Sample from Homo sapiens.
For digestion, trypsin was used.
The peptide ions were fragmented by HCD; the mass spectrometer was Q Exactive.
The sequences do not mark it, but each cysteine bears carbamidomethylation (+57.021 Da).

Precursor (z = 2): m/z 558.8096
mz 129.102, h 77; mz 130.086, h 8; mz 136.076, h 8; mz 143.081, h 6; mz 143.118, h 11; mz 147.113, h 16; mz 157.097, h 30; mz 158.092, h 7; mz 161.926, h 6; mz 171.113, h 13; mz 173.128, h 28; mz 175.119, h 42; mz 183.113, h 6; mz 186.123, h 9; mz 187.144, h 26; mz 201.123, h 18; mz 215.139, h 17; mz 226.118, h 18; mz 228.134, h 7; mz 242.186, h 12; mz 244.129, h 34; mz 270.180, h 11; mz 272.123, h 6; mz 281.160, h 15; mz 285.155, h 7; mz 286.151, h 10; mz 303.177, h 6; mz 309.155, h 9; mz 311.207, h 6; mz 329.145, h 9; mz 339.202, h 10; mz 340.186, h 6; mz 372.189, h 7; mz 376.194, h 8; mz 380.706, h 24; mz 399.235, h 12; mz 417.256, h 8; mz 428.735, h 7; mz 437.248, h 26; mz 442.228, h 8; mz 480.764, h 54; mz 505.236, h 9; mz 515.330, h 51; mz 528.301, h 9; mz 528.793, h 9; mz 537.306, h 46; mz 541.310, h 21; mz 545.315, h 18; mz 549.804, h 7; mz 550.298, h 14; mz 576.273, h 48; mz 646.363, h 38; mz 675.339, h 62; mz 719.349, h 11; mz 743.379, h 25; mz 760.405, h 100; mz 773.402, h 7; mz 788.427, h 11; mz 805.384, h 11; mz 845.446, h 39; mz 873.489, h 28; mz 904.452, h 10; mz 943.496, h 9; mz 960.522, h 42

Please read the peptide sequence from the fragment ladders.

With m/z 558.8096 and charge 2+, the precursor has a neutral mass of 1115.605 Da.

The y-ion series, read from the C-terminus, with a start of 19.018 (water plus a proton):
y1 175.119: +156.101 = R
y3 417.256: +242.137 = a gap (could be E + L/I, or K + N, in either order)
y4 545.315: +128.059 = Q
y5 646.363: +101.048 = T
y6 760.405: +114.042 = N
y7 873.489: +113.084 = L/I
y8 960.522: +87.033 = S
From the last y ion to the intact peptide (MH+): 156.09 = a gap (could be R, or G + V, in either order)

From the N-terminus, the b series, with one proton (1.007) as its origin:
b(n) 157.097: +156.090 = a gap (could be R, or G + V, in either order)
b(n) 244.129: +87.032 = S

Sequence with mass gaps: (156.090 Da)SLNTQ(242.137 Da)R. L stands for leucine or isoleucine, which have the same mass.

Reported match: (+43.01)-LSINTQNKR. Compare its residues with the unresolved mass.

156.090 Da is (+43.01)-L, whose residues add up to 156.090.
242.137 Da is NK, whose residues add up to 242.138.
Calculated mass 1115.605 Da; observed 1115.605 Da.

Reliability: 85%
Ions assigned:
* 129.102 = a1
* 157.097 = b1
* 158.092 = y1-17
* 173.128 = internal SI-28
* 175.119 = y1
* 183.113 = internal SI-18
* 201.123 = internal SI
* 226.118 = b2-18
* 228.134 = internal IN
* 244.129 = b2
* 339.202 = b3-18
* 372.189 = y6-17^2
* 380.706 = y6^2
* 417.256 = y3
* 428.735 = y7-17^2
* 437.248 = y7^2
* 480.764 = y8^2
* 545.315 = y4
* 549.804 = prec-18^2
* 550.298 = prec-17^2
* 646.363 = y5
* 743.379 = y6-17
* 760.405 = y6
* 873.489 = y7
* 943.496 = y8-17
* 960.522 = y8